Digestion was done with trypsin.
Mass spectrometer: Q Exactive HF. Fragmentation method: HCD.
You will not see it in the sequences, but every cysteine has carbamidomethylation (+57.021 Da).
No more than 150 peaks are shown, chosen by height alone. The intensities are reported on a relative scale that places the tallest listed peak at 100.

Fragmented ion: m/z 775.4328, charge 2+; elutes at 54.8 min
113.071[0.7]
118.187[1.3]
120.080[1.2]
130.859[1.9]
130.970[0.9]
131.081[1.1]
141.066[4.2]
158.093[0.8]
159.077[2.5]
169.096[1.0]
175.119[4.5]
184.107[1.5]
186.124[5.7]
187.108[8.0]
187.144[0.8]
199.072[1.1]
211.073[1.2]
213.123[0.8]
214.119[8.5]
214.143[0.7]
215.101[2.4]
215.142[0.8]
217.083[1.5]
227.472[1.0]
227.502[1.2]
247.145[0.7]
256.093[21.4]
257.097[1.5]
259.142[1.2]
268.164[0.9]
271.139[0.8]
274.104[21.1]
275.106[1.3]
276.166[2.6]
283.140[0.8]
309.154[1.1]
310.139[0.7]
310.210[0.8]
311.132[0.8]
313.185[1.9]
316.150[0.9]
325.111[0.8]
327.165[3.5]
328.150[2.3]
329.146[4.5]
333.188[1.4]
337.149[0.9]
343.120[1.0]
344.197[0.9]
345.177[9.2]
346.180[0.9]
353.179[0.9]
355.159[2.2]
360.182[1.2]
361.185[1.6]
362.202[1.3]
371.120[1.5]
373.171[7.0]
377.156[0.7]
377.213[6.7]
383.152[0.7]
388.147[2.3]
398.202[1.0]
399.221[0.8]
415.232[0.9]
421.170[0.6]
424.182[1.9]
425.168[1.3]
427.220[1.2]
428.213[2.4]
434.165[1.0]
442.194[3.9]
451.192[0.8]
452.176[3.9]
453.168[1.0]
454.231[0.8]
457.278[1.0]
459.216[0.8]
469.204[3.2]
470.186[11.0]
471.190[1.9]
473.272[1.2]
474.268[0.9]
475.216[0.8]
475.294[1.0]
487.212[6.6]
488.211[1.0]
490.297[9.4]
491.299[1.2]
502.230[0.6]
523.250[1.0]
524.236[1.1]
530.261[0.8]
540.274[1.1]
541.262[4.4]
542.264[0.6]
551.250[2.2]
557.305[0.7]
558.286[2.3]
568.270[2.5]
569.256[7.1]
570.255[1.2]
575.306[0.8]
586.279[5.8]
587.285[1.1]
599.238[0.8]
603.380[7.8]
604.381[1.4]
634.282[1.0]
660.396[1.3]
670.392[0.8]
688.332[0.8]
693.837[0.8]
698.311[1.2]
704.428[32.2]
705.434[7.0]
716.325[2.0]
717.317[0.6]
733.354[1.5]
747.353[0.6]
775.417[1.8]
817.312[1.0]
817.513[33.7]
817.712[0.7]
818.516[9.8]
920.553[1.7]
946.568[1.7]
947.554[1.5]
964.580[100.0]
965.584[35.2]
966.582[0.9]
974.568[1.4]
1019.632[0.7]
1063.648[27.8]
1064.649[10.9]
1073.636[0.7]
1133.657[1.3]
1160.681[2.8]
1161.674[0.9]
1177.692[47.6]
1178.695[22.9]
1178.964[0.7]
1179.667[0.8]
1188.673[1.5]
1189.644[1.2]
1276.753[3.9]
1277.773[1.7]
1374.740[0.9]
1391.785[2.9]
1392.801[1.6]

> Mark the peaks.
- 964.580: y8
- 1177.692: y10
- 965.584: y8 iso1
- 817.513: y7
- 704.428: y6
- 1063.648: y9
- 1178.695: y10 iso1
- 256.093: b3-H2O
- 274.104: b3
- 470.186: b5-NH3
- 1064.649: y9 iso1
- 818.516: y7 iso1
- 490.297: y4
- 345.177: a4
- 214.119: VN internal
- 187.108: DV-CO internal
- 603.380: y5
- 569.256: b6-NH3
- 373.171: b4
- 705.434: y6 iso1
- 377.213: y3
- 487.212: b5
- 586.279: b6
- 186.124: VN-CO internal
- 329.146: DVN internal
- 175.119: y1
- 141.066: b2-H2O
- 1276.753: y11
- 469.204: b5-H2O
- 1391.785: y12
- 276.166: y2
- 568.270: b6-H2O
- 159.077: b2
- 215.101: DV internal
- 428.213: DVNV internal
- 558.286: a6
- 355.159: b4-H2O
- 716.325: b7-NH3
- 471.190: b5-NH3 iso1
- 313.185: VNV internal
- 946.568: y8-H2O
- 1392.801: y12 iso1
- 361.185: NVF internal
- 733.354: b7
- 257.097: b3-H2O iso1
- 217.083: TD internal
- 947.554: y8-NH3
- 604.381: y5 iso1
- 275.106: b3 iso1
- 491.299: y4 iso1
- 259.142: y2-NH3
- 570.255: b6-NH3 iso1
- 473.272: y4-NH3
- 120.080: immonium F
- 587.285: b6 iso1
- 131.081: a2
- 199.072: TD-H2O internal
- 475.294: FITI internal
- 488.211: b5 iso1
- 474.268: NVFI internal
- 966.582: y8 iso2
- 316.150: TDV internal
- 346.180: a4 iso1
- 158.093: y1-NH3
- 459.216: a5
- 247.145: VF internal

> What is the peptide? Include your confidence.
GTDVNVFITILTTR
Certainty: 0.99
Other possibilities: none found